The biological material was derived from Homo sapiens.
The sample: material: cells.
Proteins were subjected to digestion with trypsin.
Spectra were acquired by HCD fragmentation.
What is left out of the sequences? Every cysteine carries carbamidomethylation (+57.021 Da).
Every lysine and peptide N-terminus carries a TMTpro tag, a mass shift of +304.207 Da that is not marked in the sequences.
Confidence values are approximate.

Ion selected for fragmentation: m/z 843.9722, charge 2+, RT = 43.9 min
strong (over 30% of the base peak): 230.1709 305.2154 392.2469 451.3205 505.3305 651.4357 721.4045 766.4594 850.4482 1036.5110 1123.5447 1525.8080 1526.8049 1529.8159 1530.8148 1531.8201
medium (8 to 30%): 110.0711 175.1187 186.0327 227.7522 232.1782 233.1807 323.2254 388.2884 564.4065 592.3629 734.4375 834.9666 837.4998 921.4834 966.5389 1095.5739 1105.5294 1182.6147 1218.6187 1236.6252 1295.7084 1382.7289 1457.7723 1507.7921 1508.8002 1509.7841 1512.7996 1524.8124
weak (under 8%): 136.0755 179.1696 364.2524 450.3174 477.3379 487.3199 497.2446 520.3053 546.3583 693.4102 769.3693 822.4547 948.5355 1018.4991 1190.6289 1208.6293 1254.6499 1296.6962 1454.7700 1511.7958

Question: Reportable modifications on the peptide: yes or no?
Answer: No, there is none to report.

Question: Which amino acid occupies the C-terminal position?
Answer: That is lysine (K).

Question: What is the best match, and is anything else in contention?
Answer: SLSEEADSLK
Probability: 99%

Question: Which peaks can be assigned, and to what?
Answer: 305.2154 cleaved tag, 364.2524 a_1, 392.2469 b_1, 451.3205 y_1, 477.3379 a_2, 487.3199 b_2-H2O, 505.3305 b_2, 564.4065 y_2, 592.3629 b_3, 651.4357 y_3, 693.4102 a_4, 721.4045 b_4, 766.4594 y_4, 822.4547 a_5, 834.9666 parent-H2O++, 837.4998 y_5, 850.4482 b_5, 921.4834 b_6, 948.5355 y_6-H2O, 966.5389 y_6, 1018.4991 b_7-H2O, 1036.5110 b_7, 1105.5294 b_8-H2O, 1123.5447 b_8, 1182.6147 y_8, 1208.6293 a_9, 1218.6187 b_9-H2O, 1236.6252 b_9, 1295.7084 y_9

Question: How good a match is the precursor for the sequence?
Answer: The deviation from the calculated m/z of 843.9739 is -2.0 ppm.

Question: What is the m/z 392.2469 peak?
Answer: The identity of the m/z 392.2469 peak is b_1: the first residue (S), charge 1+.

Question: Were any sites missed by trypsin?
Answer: No site was missed.